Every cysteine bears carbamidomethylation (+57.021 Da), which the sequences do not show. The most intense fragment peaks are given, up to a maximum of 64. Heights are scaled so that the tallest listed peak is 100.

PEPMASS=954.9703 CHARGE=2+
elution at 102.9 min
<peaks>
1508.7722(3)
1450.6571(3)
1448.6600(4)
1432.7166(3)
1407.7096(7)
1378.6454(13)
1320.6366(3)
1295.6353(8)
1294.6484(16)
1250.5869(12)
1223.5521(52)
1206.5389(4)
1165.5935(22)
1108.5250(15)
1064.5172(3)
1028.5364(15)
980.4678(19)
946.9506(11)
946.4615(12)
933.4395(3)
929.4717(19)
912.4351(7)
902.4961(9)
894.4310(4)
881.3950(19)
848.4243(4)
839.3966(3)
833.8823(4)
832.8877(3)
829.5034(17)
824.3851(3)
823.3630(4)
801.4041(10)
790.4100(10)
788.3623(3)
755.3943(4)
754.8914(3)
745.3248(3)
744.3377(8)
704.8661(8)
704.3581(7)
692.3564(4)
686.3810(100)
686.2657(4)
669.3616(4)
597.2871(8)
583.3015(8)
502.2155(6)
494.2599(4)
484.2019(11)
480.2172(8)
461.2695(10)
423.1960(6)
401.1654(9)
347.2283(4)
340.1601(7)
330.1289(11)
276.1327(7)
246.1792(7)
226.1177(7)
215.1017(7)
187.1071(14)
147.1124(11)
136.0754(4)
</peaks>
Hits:
* DVDATLEHVQDPQNTVK 99%
Mods: none
Chemical formula: C80H129N23O31
Theoretical neutral mass: 1907.9225 Da
Matched intensity: 78%
Protein's organism: Homo sapiens
Neutral mass: 1907.926 Da
Interpreted peaks: 147.11: y1; 246.18: y2; 347.23: y3; 461.27: y4; 686.38: y6; 801.40: y7; 929.47: y8; 1028.54: y9; 1165.59: y10; 583.30: y10++; 1294.65: y11; 1407.71: y12; 704.36: y12++; 1508.77: y13; 754.89: y13++; 790.41: y14++; 215.10: b2; 330.13: b3; 401.17: b4; 502.22: b5; 744.34: b7; 881.40: b8; 980.47: b9; 1108.53: b10; 1223.55: b11; 1448.66: b13; 669.36: y6-NH3; 912.44: y8-NH3; 839.40: y15-NH3++; 484.20: b5-H2O; 597.29: b6-H2O; 1206.54: b11-NH3; 823.36: b15-H2O++; 187.11: a2; 946.46: precursor-NH3++; 226.12: int. PQ; 340.16: int. PQN; 480.22: int. HVQD; 704.87: y12++ M+1; 755.39: y13++ M+1

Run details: The biological source of the sample is Homo sapiens. Sample details: strain: K562; treatment: none (nuclear proteome); extract: nuclear extract, FASP digest; method: label-free, SAX fractionation; fraction: SAX pH 8. Dissociation method: HCD.